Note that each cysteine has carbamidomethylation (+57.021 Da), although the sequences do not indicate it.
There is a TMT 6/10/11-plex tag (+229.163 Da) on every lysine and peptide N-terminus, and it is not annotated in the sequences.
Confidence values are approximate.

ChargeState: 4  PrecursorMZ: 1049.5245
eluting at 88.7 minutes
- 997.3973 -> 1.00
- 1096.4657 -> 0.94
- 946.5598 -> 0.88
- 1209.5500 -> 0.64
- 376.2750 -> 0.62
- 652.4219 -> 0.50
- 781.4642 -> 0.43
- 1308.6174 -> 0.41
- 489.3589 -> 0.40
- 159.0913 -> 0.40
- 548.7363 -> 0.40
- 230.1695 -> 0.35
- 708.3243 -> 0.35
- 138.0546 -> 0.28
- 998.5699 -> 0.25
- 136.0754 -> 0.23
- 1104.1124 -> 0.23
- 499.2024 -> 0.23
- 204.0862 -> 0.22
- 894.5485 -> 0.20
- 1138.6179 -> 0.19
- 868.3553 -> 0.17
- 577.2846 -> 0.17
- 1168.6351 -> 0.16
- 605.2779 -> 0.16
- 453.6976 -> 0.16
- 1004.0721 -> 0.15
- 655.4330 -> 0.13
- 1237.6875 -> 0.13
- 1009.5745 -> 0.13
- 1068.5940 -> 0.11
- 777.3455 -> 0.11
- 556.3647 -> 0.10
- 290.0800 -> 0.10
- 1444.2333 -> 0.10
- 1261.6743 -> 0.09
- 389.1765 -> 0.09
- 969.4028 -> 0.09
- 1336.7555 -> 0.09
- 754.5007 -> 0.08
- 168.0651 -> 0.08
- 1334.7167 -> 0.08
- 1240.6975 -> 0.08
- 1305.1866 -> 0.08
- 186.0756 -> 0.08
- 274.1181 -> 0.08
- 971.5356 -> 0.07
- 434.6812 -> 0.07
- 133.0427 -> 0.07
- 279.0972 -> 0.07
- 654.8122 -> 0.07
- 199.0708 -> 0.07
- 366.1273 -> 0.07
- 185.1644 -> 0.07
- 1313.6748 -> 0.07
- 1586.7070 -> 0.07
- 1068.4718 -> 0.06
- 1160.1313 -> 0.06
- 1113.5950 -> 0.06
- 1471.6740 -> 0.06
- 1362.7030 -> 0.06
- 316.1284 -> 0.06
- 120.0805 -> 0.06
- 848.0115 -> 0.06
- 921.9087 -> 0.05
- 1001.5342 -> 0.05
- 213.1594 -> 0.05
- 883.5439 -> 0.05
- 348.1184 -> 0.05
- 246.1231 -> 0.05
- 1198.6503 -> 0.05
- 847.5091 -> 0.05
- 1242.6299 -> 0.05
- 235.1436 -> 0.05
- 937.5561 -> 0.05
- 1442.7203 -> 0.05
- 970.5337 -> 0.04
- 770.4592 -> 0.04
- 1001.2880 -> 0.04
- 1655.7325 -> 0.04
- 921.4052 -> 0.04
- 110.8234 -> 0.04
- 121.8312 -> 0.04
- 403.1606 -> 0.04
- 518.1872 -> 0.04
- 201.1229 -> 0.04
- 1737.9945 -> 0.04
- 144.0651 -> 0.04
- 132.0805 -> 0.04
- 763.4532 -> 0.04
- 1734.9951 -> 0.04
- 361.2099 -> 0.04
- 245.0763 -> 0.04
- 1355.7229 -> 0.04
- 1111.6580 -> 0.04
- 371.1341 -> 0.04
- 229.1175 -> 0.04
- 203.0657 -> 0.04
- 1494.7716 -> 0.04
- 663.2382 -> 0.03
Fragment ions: 376.2750 = y1 | 489.3589 = y2 | 652.4219 = y3 | 781.4642 = y4 | 894.5485 = y5 | 1009.5745 = y6 | 1138.6179 = y7 | 1237.6875 = y8 | 1336.7555 = y9 | 847.5091 = y10++ | 946.5598 = y12++ | 1004.0721 = y13++ | 1068.5940 = y14++ | 1104.1124 = y15++ | 1168.6351 = y16++ | 1261.6743 = y17++ | 1305.1866 = y18++ | 1362.7030 = y19++ | 1444.2333 = y20++ | 361.2099 = b1 | 577.2846 = b3 | 708.3243 = b4 | 868.3553 = b5 | 997.3973 = b6 | 1096.4657 = b7 | 1209.5500 = b8 | 1308.6174 = b9 | 1471.6740 = b10 | 1586.7070 = b11 | 763.4532 = y4-H2O | 937.5561 = y12-H2O++ | 1655.7325 = b12-H2O | 969.4028 = a6 | 1068.4718 = a7 | 185.1644 = internal VL-CO | 201.1229 = internal EV-CO | 203.0657 = internal DS | 213.1594 = internal VL | 229.1175 = internal EV | 245.0763 = internal ED | 246.1231 = internal SW-CO | 274.1181 = internal SW | 279.0972 = internal YD | 290.0800 = internal CE | 316.1284 = internal WE | 348.1184 = internal YDS-H2O | 366.1273 = internal YDS | 403.1606 = internal SWE | 518.1872 = internal DSWE | 556.3647 = internal PTK | 655.4330 = internal PTKV | 754.5007 = internal PTKVV | 883.5439 = internal PTKVVE | 133.0427 = immonium C(cam) | 136.0754 = immonium Y | 159.0913 = immonium W | 230.1695 = whole tag | 848.0115 = y10++ isotope
Best candidate: MSEMCEVLVYDSWEAEDPTKVVEDIEYLK
Est. probability: 0.99
Elemental formula: C178[13C]12H295N36[15N]3O60S3
Matched intensity: 75%
Bond coverage: 26 of 28
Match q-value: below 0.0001
Protein: NADH dehydrogenase [ubiquinone] 1 alpha subcomplex subunit 10, mitochondrial (Ndufa10, Q99LC3)
Species: Mus musculus

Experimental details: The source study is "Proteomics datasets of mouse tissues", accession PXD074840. The sample analysed here came from Mus musculus. Digestion was done with trypsin. Instrument: Orbitrap Exploris 240; fragmentation: HCD.